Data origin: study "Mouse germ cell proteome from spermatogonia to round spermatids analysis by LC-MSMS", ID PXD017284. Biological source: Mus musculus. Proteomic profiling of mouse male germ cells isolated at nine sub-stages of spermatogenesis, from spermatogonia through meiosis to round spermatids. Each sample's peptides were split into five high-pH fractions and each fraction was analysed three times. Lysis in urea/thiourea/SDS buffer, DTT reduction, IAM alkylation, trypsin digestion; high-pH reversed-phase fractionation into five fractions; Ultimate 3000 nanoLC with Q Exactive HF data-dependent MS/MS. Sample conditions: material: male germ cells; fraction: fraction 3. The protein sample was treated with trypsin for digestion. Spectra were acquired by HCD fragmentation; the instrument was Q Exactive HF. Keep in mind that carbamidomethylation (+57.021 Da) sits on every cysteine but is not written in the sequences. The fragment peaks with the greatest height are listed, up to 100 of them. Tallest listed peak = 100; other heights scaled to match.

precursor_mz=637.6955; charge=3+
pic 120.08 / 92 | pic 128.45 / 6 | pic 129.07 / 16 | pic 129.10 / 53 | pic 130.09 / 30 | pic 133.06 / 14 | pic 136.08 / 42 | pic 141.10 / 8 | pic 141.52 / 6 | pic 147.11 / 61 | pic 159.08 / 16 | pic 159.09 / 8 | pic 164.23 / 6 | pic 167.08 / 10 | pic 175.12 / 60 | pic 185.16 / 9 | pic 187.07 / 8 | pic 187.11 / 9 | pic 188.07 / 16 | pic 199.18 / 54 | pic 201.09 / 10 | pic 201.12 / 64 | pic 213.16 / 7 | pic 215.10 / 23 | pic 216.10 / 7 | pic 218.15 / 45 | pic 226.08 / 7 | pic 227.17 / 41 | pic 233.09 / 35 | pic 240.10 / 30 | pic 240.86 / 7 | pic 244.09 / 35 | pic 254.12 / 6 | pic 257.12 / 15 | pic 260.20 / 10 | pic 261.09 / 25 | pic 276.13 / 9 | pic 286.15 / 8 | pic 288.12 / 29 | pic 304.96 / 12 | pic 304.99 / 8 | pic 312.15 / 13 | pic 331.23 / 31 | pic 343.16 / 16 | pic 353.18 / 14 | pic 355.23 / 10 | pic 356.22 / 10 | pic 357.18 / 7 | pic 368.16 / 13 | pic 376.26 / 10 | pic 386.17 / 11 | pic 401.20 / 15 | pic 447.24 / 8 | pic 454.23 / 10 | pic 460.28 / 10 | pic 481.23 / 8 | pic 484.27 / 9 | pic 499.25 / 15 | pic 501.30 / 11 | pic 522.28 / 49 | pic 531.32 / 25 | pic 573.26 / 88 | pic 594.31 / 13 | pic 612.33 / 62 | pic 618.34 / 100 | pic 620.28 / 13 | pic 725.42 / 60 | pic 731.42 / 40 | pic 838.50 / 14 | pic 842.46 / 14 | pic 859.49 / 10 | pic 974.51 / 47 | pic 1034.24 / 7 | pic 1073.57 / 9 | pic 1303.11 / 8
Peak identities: 618.34 is y6; 201.12 is y2-NH3; 612.33 is b5; 147.11 is y1; 725.42 is b6; 199.18 is a2; 129.10 is y1-H2O; 974.51 is y9; 218.15 is y2; 227.17 is b2; 731.42 is y7; 244.09 is int DQ; 331.23 is y3; 130.09 is y1-NH3; 288.12 is int SAE; 531.32 is y5; 215.10 is int VD; 343.16 is int VDQ; 159.08 is int SA; 401.20 is int LSAE; 257.12 is int QQ; 499.25 is int IEQQ; 842.46 is y8-NH3; 838.50 is b7; 368.16 is int EQQ-H2O; 386.17 is int EQQ; 356.22 is b3; 859.49 is y8; 355.23 is int QLL; 201.09 is int AE; 460.28 is y4; 1073.57 is y10; 187.11 is int VD-CO; 185.16 is int LV-CO; 484.27 is b4; 216.10 is int DQ-CO; 213.16 is int LV; 357.18 is int DQL
Match: IIEQQLLVDQLSAELAK (near certain, 99%)
Monoisotopic mass: 1910.0724 Da; Precursor mass error: -4.1 ppm; Share of listed intensity explained: 60%; Bond coverage: 15 of 16; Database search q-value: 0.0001; Neutral mass: 1910.065 Da; Residues the ladder does not order: none